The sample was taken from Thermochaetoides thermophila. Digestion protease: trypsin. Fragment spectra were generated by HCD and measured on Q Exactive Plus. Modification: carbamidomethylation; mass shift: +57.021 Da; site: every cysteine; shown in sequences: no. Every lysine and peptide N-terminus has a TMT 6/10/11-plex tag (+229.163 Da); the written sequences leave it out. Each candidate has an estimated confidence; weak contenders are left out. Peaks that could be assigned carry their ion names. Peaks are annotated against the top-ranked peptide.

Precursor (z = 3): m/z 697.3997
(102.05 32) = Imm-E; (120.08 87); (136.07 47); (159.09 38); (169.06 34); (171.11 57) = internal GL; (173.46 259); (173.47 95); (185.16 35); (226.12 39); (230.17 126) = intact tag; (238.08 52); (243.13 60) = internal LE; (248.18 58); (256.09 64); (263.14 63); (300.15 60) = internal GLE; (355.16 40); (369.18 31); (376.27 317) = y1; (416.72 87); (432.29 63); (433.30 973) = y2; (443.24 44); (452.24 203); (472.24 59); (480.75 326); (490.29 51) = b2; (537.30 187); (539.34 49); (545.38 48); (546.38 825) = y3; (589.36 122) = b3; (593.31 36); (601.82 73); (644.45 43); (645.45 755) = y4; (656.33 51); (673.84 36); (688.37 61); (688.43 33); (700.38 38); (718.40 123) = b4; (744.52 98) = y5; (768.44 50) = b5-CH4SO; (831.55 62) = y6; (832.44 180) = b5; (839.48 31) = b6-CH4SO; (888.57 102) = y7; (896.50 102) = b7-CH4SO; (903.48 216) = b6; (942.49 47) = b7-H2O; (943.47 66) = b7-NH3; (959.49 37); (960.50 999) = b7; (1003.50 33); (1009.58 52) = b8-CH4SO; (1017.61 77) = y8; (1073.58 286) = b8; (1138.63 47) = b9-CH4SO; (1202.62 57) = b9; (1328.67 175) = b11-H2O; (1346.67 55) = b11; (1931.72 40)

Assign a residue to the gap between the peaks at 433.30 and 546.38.
The separation is 113.08, consistent with leucine or isoleucine (L/I) at residue mass 113.08.

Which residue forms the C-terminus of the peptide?
Lysine [K].

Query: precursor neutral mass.
The calculation (m/z − 1.00728) × 3 returns 2089.177 Da.

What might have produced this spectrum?
M(+15.99)IVENAGLEGSVVIGK
Estimated probability: 0.99

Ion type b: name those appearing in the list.
b2, b3, b4, b5, b6, b7, b8, b9 and b11.

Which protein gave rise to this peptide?
Mitochondrial heat shock protein 60-like protein (CTHT_0006080, G0RYB3, Chaetomium thermophilum), residues 481 to 496.

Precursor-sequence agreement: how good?
That is an error of -4.1 ppm, since the calculated m/z is 697.4026.